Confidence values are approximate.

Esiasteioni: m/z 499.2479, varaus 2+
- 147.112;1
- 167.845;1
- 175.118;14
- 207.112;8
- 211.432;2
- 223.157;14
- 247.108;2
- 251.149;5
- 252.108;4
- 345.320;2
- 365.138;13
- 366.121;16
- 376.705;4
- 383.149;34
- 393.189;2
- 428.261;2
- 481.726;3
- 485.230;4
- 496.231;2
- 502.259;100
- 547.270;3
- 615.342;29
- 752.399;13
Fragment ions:
- 175.118: y1+
- 502.259: y4+
- 615.342: y5+
- 752.399: y6+
- 376.705: y6++
- 383.149: b3+
- 496.231: b4+
- 485.230: y4-NH3+
- 365.138: b3-H2O+
- 366.121: b3-NH3+
- 251.149: internal-HI
- 252.108: internal-NH
Candidate: MNHIPTER
P(correct): 98%
Modifications: none
Molecular formula: C41H68N14O13S
Monoisotopic mass: 996.4811 Da
Precursor error: +0.1 ppm
Share of listed intensity explained: 86%
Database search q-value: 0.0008
Measured neutral mass: 996.481 Da

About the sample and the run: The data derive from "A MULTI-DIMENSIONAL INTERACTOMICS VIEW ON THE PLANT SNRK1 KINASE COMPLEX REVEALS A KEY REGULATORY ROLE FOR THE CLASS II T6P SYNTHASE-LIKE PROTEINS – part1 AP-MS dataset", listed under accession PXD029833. Source organism: Arabidopsis thaliana. The sample was digested using trypsin.